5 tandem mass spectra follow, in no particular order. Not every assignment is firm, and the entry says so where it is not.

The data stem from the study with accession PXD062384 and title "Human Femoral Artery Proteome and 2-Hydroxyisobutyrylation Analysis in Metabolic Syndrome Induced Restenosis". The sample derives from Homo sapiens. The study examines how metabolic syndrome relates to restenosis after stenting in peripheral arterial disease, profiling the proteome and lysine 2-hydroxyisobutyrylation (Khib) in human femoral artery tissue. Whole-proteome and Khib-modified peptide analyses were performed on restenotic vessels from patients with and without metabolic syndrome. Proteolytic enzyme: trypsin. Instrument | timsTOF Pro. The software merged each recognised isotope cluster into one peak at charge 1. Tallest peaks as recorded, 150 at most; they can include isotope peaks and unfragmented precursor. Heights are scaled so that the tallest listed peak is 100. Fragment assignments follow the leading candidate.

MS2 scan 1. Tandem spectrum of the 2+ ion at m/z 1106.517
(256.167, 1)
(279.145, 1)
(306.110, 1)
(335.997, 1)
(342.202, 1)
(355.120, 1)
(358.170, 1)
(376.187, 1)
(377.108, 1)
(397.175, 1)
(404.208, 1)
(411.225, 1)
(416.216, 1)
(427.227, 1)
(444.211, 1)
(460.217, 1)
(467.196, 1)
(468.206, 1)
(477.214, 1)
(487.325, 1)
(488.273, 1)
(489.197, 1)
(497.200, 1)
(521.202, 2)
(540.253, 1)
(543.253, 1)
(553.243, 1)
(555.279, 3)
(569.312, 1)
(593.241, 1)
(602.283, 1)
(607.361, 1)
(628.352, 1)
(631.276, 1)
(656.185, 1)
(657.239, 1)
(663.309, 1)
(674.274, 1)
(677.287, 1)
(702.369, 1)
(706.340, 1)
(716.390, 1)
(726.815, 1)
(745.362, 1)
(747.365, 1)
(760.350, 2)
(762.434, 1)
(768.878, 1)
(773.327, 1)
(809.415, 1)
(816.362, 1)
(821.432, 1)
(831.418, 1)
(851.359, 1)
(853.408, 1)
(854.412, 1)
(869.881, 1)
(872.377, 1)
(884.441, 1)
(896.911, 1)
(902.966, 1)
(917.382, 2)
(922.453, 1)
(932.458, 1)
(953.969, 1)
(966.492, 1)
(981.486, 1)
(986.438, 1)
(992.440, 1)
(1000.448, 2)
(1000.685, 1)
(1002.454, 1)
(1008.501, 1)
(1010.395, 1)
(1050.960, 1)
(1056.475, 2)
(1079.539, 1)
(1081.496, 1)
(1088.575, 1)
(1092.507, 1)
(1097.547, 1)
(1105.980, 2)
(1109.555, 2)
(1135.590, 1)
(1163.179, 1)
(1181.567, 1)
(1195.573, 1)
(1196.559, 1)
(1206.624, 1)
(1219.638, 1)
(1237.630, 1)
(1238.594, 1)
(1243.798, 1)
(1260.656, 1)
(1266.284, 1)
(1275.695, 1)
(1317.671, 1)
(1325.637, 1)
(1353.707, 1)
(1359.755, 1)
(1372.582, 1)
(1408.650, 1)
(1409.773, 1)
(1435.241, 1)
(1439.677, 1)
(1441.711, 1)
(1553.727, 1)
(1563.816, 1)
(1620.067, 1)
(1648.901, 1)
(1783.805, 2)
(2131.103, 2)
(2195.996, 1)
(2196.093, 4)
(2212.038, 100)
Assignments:
706.340 → y(5)
853.408 → y(6)
966.492 → y(7)
1081.496 → y(8)
1195.573 → y(9)
1439.677 → y(11)
768.878 → y(12)^2
1783.805 → y(14)
1000.448 → y(16)^2
760.350 → y(12)-17^2
411.225 → b(4)-18
Potential peptides:
1. VLSEC(+57.02)SPLMNDIFNKEC(+57.02)R 0.60

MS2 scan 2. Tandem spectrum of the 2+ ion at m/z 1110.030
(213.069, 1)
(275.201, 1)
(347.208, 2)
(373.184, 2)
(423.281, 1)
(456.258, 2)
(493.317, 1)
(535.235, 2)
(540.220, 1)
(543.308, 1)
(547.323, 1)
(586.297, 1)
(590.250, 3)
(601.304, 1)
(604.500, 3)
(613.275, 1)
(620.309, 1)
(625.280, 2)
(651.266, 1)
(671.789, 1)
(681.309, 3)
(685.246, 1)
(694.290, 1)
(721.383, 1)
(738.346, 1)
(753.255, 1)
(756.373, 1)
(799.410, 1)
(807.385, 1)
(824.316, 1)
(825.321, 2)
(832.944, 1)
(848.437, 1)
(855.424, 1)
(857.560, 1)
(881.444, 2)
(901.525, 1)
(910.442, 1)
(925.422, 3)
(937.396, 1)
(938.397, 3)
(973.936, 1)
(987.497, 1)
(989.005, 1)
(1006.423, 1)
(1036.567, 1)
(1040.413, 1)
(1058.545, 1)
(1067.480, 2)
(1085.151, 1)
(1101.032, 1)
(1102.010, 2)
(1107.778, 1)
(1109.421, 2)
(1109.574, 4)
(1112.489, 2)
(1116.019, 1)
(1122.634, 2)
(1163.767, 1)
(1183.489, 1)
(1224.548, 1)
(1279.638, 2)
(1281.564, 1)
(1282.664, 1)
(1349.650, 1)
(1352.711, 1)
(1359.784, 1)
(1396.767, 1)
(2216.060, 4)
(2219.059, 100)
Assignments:
493.317 → y(4)
1122.634 → y(10)
1282.664 → y(11)
535.235 → b(5)
824.316 → b(7)
937.396 → b(8)
540.220 → b(9)-18^2
1101.032 → precursor-18^2
2219.059 → precursor
Potential peptides:
1. GWGPHC(+57.02)EIC(+57.02)PFQGTVAFKK 0.60

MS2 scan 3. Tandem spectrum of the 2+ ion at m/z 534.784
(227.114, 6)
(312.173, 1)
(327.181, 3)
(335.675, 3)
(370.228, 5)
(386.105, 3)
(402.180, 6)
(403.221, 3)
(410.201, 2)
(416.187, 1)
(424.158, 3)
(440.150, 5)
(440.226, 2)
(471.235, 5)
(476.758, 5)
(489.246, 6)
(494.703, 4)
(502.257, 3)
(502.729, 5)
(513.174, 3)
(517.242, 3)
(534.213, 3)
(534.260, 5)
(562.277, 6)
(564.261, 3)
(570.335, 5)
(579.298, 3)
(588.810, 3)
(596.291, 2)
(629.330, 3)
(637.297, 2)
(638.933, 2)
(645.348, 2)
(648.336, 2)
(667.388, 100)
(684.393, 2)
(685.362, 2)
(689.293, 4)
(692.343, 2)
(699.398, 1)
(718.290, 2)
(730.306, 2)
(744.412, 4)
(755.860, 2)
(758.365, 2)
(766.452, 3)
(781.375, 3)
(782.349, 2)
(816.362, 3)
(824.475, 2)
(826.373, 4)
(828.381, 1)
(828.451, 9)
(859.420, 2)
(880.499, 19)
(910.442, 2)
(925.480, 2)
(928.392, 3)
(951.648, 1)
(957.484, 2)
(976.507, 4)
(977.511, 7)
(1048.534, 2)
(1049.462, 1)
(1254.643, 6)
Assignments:
570.335 → y(6)
667.388 → y(7)
766.452 → y(8)
880.499 → y(10)
402.180 → b(5)
Potential peptides:
1. GMGGVPGALGPR 0.90
Modified residues: none | Chemical formula: C45H77N15O13S | Calculated mass: 1067.5546 Da | Intensity explained: 42% | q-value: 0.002

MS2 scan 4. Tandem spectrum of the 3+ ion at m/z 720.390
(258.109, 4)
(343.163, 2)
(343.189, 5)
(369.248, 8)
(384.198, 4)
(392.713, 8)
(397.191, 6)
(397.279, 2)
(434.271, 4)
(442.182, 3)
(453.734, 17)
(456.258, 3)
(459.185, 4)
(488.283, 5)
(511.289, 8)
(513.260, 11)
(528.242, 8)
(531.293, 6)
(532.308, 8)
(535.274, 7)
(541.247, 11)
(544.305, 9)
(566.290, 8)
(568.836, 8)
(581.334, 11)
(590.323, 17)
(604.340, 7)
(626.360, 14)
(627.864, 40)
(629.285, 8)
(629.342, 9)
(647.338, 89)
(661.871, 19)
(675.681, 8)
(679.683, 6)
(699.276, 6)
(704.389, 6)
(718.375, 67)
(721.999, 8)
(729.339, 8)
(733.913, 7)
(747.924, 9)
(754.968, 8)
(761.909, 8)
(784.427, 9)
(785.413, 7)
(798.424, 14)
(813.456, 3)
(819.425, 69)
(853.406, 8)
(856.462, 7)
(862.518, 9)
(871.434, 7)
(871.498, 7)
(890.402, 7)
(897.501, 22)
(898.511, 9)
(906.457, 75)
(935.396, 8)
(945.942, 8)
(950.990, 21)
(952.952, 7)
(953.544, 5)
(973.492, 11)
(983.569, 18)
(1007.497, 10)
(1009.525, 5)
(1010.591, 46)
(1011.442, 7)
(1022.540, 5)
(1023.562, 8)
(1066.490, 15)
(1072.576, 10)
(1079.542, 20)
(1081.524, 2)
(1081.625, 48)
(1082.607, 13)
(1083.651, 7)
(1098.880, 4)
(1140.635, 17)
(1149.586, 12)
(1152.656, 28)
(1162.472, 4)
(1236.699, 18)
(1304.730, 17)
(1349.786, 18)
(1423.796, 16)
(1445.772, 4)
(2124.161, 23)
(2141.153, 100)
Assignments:
590.323 → y(5)
647.338 → y(6)
718.375 → y(7)
819.425 → y(8)
906.457 → y(9)
453.734 → y(9)^2
1007.497 → y(10)
1149.586 → y(12)
784.427 → b(7)
392.713 → b(7)^2
897.501 → b(8)
1010.591 → b(9)
1081.625 → b(10)
1152.656 → b(11)
785.413 → b(16)^2
566.290 → y(12)-18^2
384.198 → b(7)-17^2
532.308 → b(10)-18^2
1236.699 → b(12)-17
661.871 → b(13)-18^2
1423.796 → b(14)-18
747.924 → b(15)-18^2
369.248 → int. ALLA
898.511 → b(8) isotope
Potential peptides:
1. VKDELQALLAATSTAGSQDIK 0.99
Modified residues: none | Chemical formula: C92H159N25O34 | Calculated mass: 2158.1481 Da | Intensity explained: 48% | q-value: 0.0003

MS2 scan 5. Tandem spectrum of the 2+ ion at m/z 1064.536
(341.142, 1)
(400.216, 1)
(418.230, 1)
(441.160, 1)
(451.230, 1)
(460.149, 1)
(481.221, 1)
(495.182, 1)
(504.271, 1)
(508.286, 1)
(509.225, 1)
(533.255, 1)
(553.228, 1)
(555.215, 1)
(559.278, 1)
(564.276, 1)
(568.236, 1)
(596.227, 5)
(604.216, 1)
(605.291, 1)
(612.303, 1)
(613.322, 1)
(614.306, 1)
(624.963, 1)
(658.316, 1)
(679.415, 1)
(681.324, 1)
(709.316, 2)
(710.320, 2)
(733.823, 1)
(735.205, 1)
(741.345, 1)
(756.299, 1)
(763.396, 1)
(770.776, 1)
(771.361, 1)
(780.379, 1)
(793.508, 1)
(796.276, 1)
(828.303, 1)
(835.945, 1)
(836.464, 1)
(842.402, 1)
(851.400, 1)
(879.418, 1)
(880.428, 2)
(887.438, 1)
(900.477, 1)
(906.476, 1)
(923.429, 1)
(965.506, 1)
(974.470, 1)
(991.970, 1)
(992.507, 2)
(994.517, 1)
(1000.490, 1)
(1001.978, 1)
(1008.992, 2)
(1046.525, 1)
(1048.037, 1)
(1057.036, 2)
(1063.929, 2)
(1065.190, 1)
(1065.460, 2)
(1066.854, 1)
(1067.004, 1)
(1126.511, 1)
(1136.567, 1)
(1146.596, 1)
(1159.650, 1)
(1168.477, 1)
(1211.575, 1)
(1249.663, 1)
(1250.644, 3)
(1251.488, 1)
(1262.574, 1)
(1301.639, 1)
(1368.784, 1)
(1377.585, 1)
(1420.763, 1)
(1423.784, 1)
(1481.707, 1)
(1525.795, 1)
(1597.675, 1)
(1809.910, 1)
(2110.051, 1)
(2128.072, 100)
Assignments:
418.230 → y(4)
533.255 → y(5)
741.345 → y(7)
1136.567 → y(11)
1249.663 → y(12)
596.227 → b(5)
709.316 → b(6)
879.418 → b(8)
992.507 → b(9)
1809.910 → b(17)
400.216 → y(4)-18
441.160 → b(4)-18
568.236 → a(5)
2128.072 → precursor
Potential peptides:
1. AEEEHLGILGPQLHADVGDK 0.90
Modified residues: none | Chemical formula: C92H146N26O32 | Calculated mass: 2127.0596 Da | Intensity explained: 65% | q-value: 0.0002